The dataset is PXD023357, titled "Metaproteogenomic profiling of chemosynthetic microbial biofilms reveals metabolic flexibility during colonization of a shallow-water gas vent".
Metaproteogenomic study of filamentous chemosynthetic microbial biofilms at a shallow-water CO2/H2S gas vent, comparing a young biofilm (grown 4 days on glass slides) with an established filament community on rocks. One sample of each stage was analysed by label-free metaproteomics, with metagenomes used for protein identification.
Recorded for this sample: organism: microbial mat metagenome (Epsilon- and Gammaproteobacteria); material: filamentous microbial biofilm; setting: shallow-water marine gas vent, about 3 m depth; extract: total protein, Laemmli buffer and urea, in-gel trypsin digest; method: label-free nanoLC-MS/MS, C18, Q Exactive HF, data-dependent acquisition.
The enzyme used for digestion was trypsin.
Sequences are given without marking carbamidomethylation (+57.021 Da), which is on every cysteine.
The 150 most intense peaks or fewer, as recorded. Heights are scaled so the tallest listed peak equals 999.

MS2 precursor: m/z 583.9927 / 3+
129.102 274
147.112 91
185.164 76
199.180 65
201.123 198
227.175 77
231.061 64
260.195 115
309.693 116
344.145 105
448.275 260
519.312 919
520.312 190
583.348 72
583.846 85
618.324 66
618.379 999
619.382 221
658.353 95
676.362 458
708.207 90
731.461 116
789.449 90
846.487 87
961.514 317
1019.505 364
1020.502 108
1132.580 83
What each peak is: y(1) 147.112, y(2) 260.195, y(4) 448.275, y(5) 519.312, y(6) 618.379, y(6)^2 309.693, y(7) 731.461, y(8) 846.487, y(9) 961.514, b(6) 676.362, b(7) 789.449, b(9) 1019.505, b(10) 1132.580, y(1)-H2O 129.102, b(6)-H2O 658.353, int. LI-CO 199.180, int. SL 201.123, int. LI 227.175, int. DD 231.061, int. IDD 344.145, y(5) isotope 520.312, y(6) isotope 619.382, b(9) isotope 1020.502
Interpretation: AKFESLIDDLVASTIK
Certainty: near certain
Modifications: none | Monoisotopic mass: 1748.9560 Da | Share of listed intensity explained: 93% | Cleavages seen: 9 of 15 | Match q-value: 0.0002 | Order not shown by the fragments: A1-L6, S13-T14